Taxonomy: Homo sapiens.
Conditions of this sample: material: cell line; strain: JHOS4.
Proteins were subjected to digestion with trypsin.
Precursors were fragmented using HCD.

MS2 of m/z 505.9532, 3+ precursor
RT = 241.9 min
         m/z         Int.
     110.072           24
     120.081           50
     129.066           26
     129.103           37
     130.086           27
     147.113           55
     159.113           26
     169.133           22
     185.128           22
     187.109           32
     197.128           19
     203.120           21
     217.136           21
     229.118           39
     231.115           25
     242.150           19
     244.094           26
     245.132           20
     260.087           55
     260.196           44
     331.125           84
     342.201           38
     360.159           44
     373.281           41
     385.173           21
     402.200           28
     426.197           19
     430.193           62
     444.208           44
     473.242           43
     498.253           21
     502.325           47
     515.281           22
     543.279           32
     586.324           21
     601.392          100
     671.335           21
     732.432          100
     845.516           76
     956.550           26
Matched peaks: [(147.113, "y1 +K"), (260.196, "y2 +L"), (373.281, "y3 +L"), (502.325, "y4 +E"), (601.392, "y5 +V"), (732.432, "y6 +M"), (845.516, "y7 +L"), (187.109, "b2 +VS"), (430.193, "b5 +GDA"), (543.279, "b6 +L"), (671.335, "b7 +Q"), (129.103, "y1-H2O"), (130.086, "y1-NH3"), (956.550, "y8-NH3"), (159.113, "a2"), (402.200, "a5"), (515.281, "a6"), (185.128, "int(AL)"), (203.120, "int(MV-CO)"), (217.136, "int(LM-CO)"), (229.118, "int(VE)"), (231.115, "int(MV)"), (242.150, "int(LQ)"), (244.094, "int(GDA)"), (245.132, "int(LM)"), (260.087, "int(SGD)"), (331.125, "int(SGDA)"), (342.201, "int(VEL)"), (360.159, "int(MVE)"), (473.242, "int(LMVE)")]
Assignment: VSGDALQLMVELLK
Certainty: very high, 99%
Modified residues: none | Calculated mass: 1514.8378 Da | Precursor error: -0.0 ppm | Bonds covered: 10 of 13 | Taxon: Homo sapiens | Observed mass: 1514.838 Da | Order taken from the database: V1-S2, G3-A5